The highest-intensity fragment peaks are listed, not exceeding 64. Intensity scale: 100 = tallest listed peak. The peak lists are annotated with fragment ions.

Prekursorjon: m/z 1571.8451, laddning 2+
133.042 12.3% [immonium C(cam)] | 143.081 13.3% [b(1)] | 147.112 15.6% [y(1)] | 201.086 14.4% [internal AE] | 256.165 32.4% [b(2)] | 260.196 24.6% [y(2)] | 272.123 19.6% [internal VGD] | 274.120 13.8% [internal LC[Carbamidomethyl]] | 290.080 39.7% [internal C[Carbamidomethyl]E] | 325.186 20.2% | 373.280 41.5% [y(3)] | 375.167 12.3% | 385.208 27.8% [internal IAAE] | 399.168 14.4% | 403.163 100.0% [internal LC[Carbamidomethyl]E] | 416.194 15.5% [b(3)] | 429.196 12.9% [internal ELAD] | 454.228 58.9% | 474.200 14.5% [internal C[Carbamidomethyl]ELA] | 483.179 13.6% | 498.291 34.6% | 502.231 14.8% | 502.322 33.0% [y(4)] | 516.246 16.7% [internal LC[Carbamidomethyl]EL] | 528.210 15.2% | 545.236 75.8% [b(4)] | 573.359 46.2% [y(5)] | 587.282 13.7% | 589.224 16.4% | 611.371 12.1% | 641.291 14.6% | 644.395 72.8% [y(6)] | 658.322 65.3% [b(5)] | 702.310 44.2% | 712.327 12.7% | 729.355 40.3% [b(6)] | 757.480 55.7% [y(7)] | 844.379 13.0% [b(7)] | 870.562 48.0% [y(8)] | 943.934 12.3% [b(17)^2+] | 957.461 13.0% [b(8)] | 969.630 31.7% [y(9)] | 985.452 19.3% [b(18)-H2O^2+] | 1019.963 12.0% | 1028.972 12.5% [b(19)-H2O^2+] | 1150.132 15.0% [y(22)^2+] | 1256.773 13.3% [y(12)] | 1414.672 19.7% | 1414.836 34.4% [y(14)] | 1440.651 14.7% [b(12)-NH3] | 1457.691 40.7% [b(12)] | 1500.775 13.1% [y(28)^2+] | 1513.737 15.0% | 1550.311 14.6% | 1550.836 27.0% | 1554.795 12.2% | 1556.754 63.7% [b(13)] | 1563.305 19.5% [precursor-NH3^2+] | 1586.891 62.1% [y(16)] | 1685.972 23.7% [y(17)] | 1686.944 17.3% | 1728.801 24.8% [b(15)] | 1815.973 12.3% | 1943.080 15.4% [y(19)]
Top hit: [Carbamyl]-VLC[Carbamidomethyl]ELADLQDKEVGDGTTSVVIIAAELLK - 90%
Precursor mass error: +8.8 ppm | Explained intensity: 75% | Bond coverage: 22 of 28

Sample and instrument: The material is from Homo sapiens. The sample: clinical group: histologically normal; time: fetal; material: testis; extract: basic reversed-phase peptide fractionation; method: basic reversed-phase fractionation, LTQ Orbitrap Elite; fraction: 14. Peptides were produced with trypsin as the protease. Fragmentation = HCD.